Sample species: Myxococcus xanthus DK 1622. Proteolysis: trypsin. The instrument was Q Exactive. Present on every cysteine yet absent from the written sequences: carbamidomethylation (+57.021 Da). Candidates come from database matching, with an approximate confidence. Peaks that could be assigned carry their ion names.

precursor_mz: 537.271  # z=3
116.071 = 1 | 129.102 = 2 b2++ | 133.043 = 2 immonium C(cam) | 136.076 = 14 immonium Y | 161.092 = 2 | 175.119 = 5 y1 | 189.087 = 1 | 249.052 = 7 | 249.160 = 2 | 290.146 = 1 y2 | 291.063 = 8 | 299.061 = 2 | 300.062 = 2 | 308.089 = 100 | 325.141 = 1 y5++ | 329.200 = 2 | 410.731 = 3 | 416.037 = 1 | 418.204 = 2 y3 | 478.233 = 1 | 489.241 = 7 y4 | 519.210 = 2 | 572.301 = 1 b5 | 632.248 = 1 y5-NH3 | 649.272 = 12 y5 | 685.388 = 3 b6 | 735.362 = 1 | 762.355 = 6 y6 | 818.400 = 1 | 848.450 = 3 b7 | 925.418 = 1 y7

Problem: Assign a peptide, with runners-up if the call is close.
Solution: KKGEELYLCAQDR (0.99)

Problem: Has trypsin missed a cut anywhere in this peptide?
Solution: n = 2; after K1 and K2.

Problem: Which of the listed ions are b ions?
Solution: b2, b5, b6 and b7.